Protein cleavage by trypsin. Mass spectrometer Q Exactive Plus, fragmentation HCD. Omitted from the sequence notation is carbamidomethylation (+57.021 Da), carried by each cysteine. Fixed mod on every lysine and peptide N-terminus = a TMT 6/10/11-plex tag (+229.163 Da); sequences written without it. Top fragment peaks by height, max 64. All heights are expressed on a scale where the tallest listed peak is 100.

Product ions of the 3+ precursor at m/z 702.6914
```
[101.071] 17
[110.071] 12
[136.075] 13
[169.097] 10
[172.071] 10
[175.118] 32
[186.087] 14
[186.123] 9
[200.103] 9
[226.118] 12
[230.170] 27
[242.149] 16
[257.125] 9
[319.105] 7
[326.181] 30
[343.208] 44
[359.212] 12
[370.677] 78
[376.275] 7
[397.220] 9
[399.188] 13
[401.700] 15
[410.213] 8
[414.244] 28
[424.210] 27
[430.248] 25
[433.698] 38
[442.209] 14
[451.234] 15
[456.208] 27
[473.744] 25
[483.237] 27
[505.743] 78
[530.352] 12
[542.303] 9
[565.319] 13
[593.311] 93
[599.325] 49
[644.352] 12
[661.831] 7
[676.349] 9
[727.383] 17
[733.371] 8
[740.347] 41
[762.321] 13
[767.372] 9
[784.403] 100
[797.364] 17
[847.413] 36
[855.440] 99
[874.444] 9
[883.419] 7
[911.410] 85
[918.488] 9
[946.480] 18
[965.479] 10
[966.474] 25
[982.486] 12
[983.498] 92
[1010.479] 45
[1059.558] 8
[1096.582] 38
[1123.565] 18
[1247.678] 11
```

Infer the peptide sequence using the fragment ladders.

A neutral mass of 2105.052 Da follows from the precursor at m/z 702.6914 with charge 3+.

y ladder, starting at 19.018 for water plus a proton, read from the C-terminus:
y1 175.118: +156.100 = R
y3 343.208: +168.090 = maybe A + P; order not shown
y4 414.244: +71.036 = A
y5 542.303: +128.059 = Q
y6 599.325: +57.022 = G
y7 727.383: +128.058 = Q
y8 784.403: +57.020 = G
y9 855.440: +71.037 = A
y10 983.498: +128.058 = Q
y11 1096.582: +113.084 = L/I
Gap between the last y ion and the whole peptide (MH+): 1009.48 = an unread stretch

Series: b; read from: N-terminus; start: a proton (1.007):
b1 359.212: +358.205 = E with the terminal +229.16
b2 430.248: +71.036 = A
b3 593.311: +163.063 = Y
b4 740.347: +147.036 = M(+15.99)
b5 797.364: +57.017 = G
b6 911.410: +114.046 = N
b7 1010.479: +99.069 = V
b8 1123.565: +113.086 = L/I

Putting the steps together: EAYM(ox)GNVLQAGQGQA<168.090>R. This is not a full sequence. Leu and Ile weigh the same, so both are written L.

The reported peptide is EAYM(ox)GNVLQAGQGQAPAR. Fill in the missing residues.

168.090: PA, 168.090 by calculation
The whole peptide comes to 2105.053 Da, against 2105.052 measured.

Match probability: 99%
Peak identities:
ion	m/z
imm. Q	101.071
imm. Y	136.075
int(AP)	169.097
int(GN)	172.071
y1	175.118
int(GQ)	186.087
int(QA)	200.103
intact tag	230.170
int(LQ)	242.149
int(QAG)	257.125
int(M(ox)GN)	319.105
y3-NH3	326.181
y3	343.208
b1	359.212
y4-NH3	397.220
y4	414.244
b2	430.248
y5	542.303
a3	565.319
b3	593.311
y6	599.325
b4-CH4SO	676.349
y7	727.383
b5-CH4SO	733.371
b4	740.347
y8-NH3	767.372
y8	784.403
b5	797.364
b6-CH4SO	847.413
y9	855.440
a6	883.419
b6	911.410
b7-CH4SO	946.480
y10-NH3	966.474
a7	982.486
y10	983.498
b7	1010.479
b8-CH4SO	1059.558
y11	1096.582
b8	1123.565